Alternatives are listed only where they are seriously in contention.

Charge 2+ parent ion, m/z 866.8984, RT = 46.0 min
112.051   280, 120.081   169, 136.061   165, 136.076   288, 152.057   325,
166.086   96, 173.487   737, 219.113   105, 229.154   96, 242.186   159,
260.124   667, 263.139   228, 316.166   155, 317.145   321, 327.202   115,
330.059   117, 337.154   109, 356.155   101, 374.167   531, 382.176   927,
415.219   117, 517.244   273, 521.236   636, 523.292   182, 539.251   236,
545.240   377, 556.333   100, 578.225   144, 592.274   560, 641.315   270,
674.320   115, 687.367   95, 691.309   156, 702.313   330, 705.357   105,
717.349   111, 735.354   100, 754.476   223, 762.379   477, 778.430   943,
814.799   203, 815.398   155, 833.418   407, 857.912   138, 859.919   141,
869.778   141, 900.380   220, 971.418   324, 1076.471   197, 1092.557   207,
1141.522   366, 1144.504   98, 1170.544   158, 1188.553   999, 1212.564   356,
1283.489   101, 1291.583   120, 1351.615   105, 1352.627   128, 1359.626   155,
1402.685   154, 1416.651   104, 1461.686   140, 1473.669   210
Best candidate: AFYYPEEAGLAFGGPGS
Match probability: 99%
PTMs: none
Elemental formula: C82H109N17O25
Theoretical neutral mass: 1731.7781 Da
Precursor error: +2.4 ppm
Share of listed intensity explained: 56%
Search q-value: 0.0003
From protein: Dopamine beta-hydroxylase (DBH, P09172)
Location: 308-324
Protein's organism: Homo sapiens
Neutral mass: 1731.782 Da
Peptide ends: one end was not made by the enzyme
Fragment assignments: y13 1188.553 | b3 382.176 | y3 260.124 | y6 521.236 | y7 592.274 | y5 374.167 | y9 762.379 | y10 833.418 | b4 545.240 | b10 1141.522 | b11 1212.564 | b8 971.418 | y4 317.145 | immonium Y 136.076 | a4 517.244 | b7 900.380 | b14 1473.669 | immonium F 120.081 | y13-H2O 1170.544 | b12 1359.626 | y10-H2O 815.398 | y14+i 1352.627 | y8 705.357 | b2 219.113 | y14 1351.615 | b13 1416.651 | y5-H2O 356.155

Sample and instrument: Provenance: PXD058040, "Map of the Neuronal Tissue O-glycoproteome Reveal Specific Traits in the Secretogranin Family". The sample derives from Homo sapiens. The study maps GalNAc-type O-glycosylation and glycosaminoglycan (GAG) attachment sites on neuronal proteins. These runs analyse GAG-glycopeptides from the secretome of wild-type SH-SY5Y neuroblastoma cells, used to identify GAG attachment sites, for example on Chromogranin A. Experimental condition: strain: SH-SY5Y; material: conditioned culture medium (secretome); genotype: wild type; medium: serum-free RPMI. The sample was digested using trypsin. Instrument used: Orbitrap Fusion. Fragmentation used: HCD.